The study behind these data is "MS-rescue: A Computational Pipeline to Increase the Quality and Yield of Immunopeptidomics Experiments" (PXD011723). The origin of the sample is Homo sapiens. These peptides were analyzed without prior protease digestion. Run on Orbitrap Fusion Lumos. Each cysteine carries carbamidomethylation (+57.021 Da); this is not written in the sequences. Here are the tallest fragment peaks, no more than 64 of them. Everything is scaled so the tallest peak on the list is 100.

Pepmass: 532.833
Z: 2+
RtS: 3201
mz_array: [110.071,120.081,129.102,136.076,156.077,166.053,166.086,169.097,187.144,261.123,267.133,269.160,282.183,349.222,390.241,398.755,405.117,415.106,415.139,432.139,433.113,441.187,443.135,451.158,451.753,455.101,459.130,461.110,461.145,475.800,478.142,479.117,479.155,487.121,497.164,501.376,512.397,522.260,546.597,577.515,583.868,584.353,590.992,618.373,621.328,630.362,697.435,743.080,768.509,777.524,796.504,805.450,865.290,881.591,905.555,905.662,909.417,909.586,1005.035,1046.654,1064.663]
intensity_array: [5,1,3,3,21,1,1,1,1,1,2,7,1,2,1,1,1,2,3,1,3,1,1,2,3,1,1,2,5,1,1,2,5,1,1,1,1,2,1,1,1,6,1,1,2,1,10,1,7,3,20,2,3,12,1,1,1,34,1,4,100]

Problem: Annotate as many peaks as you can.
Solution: y1 +H at 156.077; y2 +L at 269.160; b5 at 584.353; b6 +I at 697.435; b6(2+) at 349.222; b7 +V at 796.504; b7(2+) at 398.755; b8 +L at 909.586; b7-NH3(2+) at 390.241; a7 at 768.509; a8 at 881.591; prec at 1064.663; imm H at 110.071

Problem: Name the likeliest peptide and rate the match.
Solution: RISNLIVLH [95%]